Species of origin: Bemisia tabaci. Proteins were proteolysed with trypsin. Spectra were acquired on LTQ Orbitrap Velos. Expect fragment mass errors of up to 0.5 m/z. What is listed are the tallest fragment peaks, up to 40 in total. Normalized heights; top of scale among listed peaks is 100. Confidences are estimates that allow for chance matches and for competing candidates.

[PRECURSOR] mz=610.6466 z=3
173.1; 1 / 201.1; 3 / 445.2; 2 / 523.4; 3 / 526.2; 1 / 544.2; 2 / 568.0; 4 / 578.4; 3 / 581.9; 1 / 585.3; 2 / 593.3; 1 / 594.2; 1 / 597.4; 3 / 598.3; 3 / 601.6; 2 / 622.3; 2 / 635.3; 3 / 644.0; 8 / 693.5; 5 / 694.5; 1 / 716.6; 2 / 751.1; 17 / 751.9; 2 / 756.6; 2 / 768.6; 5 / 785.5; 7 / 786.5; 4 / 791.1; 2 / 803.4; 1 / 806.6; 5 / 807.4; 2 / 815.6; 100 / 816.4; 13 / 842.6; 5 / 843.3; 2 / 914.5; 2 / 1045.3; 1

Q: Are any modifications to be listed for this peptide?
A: Negative.

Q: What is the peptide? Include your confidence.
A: SIEDVMKLEYYQAIK
P(correct): 0.90

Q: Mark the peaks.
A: 815.6 is y13++ | 751.1 is y12++ | 644.0 is y10++ | 785.5 is y6 | 806.6 is y13-H2O++ | 842.6 is b14++ | 693.5 is y11++ | 786.5 is y6 isotope | 578.4 is y9++ | 201.1 is b2 | 523.4 is b9++ | 544.2 is b5 | 622.3 is y5 | 914.5 is y7 | 803.4 is b7